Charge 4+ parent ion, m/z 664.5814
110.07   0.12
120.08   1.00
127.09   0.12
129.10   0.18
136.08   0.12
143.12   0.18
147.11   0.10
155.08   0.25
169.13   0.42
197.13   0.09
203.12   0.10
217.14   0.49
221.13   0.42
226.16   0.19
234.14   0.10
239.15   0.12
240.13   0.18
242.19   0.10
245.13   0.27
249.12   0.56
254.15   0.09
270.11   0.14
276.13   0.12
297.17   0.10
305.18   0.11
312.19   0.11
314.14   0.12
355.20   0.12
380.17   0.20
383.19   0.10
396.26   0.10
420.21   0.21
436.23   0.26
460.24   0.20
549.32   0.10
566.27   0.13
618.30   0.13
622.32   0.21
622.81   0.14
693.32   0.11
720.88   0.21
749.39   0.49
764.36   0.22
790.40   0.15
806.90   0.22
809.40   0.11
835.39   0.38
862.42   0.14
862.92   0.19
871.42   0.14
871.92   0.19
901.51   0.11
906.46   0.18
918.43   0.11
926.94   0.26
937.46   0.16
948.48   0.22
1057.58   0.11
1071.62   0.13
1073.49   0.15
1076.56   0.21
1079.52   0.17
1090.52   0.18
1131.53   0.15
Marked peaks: [(120.08, "b2-H2O^2+"), (749.39, "y13^2+"), (436.23, "y4"), (926.94, "y16-NH3^2+"), (806.90, "y14^2+"), (622.32, "b6-NH3"), (720.88, "y12^2+"), (871.92, "y15^2+ M+1"), (862.92, "y15-H2O^2+ M+1"), (240.13, "b2-NH3"), (937.46, "y8"), (1131.53, "y9"), (871.42, "y15^2+"), (622.81, "y10^2+"), (270.11, "int PDG"), (862.42, "y15-H2O^2+"), (566.27, "y9^2+"), (110.07, "imm(H)"), (239.15, "b2-H2O"), (809.40, "y7"), (549.32, "y5"), (383.19, "int PDGI"), (254.15, "int GPV")]
Proposed sequence: QKPDGIFQEDGPVIH[Carbamidomethyl]QEMIGGFR (prob. 40%); anything else (prob. 60%)
Observed mass: 2654.296 Da

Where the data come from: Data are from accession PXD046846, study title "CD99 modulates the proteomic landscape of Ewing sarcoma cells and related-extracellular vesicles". Taxonomy: Homo sapiens. The sample: strain: TC-71; material: extracellular vesicles from cell culture medium; health: Ewing sarcoma; medium: IMDM with 10% vesicle-depleted fetal bovine serum; time: 24 h conditioning; extract: RIPA lysate, tryptic digest. The proteins had been digested by trypsin. The data come from Q Exactive.